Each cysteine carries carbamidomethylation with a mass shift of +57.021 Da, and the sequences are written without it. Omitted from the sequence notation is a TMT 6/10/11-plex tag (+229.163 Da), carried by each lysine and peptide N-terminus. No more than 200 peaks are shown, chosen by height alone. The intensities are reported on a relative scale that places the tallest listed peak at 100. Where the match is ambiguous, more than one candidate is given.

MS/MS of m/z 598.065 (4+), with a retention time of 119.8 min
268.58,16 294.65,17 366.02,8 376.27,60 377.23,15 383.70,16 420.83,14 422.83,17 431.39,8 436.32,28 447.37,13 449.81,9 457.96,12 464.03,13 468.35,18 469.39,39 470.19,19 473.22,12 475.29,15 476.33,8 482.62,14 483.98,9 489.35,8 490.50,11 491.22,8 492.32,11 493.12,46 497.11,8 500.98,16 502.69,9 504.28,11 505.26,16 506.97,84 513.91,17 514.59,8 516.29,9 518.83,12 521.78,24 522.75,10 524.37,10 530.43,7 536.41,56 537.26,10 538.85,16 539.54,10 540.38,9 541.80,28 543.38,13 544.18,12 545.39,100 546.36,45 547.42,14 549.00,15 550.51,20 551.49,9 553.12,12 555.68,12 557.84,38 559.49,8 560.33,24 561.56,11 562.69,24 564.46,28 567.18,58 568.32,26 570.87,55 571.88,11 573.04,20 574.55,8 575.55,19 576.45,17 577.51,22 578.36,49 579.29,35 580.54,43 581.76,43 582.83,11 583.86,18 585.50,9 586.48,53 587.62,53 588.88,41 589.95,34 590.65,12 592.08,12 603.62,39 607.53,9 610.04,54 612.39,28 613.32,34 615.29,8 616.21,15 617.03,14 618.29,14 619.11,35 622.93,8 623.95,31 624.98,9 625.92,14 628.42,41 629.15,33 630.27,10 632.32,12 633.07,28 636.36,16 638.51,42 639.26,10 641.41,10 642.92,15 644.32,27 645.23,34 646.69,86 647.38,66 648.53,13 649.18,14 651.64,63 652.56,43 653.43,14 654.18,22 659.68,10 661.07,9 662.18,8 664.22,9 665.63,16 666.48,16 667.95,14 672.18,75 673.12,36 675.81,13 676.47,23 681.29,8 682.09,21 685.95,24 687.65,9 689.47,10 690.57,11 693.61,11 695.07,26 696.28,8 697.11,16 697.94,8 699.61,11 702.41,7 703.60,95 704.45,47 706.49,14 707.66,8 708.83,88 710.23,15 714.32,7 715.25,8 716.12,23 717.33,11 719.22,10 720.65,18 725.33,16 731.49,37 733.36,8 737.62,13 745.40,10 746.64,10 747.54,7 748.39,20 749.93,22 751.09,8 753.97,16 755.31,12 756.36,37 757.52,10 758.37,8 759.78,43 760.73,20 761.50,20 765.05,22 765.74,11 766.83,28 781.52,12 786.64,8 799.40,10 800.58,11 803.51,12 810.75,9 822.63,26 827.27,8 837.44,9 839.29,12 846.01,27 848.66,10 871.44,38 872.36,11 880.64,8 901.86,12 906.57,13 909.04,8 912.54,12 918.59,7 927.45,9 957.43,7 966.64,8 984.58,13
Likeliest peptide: DGQVHLFEHILN(deam)GYCK, 0.98
Chemical formula: C102[13C]8H167N25[15N]2O30S
Monoisotopic mass: 2388.2302 Da
Intensity explained: 13%
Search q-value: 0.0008
Taxon: Homo sapiens
Observed mass: 2388.231 Da
Peaks accounted for: y1 (376.27); y2 (536.41); y4 (756.36); y5 (871.44); y6 (984.58); b3 (530.43); b8^2+ (578.36); b9^2+ (646.69); b10^2+ (703.60); b11^2+ (759.78); y3-H2O (681.29); b14-H2O^2+ (918.59); y1 13C (377.23); y2 13C (537.26); y4 13C (757.52); y5 13C (872.36)

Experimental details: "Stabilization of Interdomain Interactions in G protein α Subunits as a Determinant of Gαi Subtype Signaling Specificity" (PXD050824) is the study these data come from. The sample material stems from Homo sapiens. Digested with trypsin. The mass spectrometer used was Orbitrap Fusion, with CID as the fragmentation method. Fragments were measured at unit resolution, so match them within 0.5 m/z.